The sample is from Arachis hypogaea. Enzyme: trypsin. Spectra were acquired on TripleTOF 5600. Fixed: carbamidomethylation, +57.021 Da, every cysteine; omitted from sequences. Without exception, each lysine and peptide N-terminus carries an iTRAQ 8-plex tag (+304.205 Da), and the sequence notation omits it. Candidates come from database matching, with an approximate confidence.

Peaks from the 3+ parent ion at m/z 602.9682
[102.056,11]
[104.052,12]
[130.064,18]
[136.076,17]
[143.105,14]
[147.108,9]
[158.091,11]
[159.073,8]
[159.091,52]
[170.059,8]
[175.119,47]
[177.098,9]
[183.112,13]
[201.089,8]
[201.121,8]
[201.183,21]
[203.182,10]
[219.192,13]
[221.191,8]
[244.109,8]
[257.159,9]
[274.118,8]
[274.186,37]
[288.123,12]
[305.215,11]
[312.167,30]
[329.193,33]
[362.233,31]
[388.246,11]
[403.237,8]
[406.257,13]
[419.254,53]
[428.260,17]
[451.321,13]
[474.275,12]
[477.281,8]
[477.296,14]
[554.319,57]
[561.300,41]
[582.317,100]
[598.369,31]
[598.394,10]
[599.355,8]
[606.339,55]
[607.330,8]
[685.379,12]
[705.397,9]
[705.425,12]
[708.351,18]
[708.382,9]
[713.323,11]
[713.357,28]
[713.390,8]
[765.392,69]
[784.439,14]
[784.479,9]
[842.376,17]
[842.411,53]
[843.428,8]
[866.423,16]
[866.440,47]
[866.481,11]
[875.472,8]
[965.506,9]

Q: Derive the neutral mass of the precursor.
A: That works out to 1805.883 Da: (m/z − 1.00728) × 3.

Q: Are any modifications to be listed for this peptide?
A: Nope.

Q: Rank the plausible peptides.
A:
* GGYMEVTGFSAEVR 99%

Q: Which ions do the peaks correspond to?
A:
582.317: b3
765.392: y7
554.319: a3
419.254: b2
842.411: b5
866.440: y8
175.119: y1
561.300: y5
274.186: y2
362.233: b1
713.357: b4
136.076: immonium Y
474.275: y4
104.052: immonium M
158.091: y1-NH3
102.056: immonium E
305.215: cleaved tag
257.159: y2-NH3
965.506: y9
201.089: internal AE
403.237: y3
Probable second peptide in the scan: TAEVSTEWGIVPGR, charge 3, m/z 602.66; its peaks: y3 329.193, y4 428.260, b2 477.296, y6 598.369, b3 606.339